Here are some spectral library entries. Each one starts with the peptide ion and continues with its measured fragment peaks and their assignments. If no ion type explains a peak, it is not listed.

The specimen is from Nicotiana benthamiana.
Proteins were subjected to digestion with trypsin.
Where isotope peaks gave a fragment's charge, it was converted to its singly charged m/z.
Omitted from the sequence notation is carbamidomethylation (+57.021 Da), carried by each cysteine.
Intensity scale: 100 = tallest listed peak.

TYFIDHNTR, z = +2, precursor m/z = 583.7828
110.072:4% <imm H>
112.087:2% <imm R-NH3>
120.081:18% <imm F>
136.076:14% <imm Y>
158.092:1% <y1-NH3+>
175.119:8% <y1+>
233.165:12% <FI-CO internal>
237.123:100% <a2+>
261.160:3% <FI internal>
265.118:49% <b2+>
276.166:3% <y2+>
283.144:3% <YF-CO internal>
311.139:3% <YF internal>
373.183:1% <y3-NH3+>
376.185:3% <FID internal>
390.209:7% <y3+>
394.175:1% <b3-H2O+>
412.186:14% <b3+>
510.242:1% <y4-NH3+>
527.268:45% <y4+>
624.284:1% <y5-H2O+>
625.269:2% <y5-NH3+>
642.295:52% <y5+>
737.368:1% <y6-H2O+>
755.379:46% <y6+>
884.438:1% <y7-H2O+>
885.420:3% <y7-NH3+>
902.448:94% <y7+>
1065.510:8% <y8+>
1166.558:15% <p+>
Chance of being right: 0.99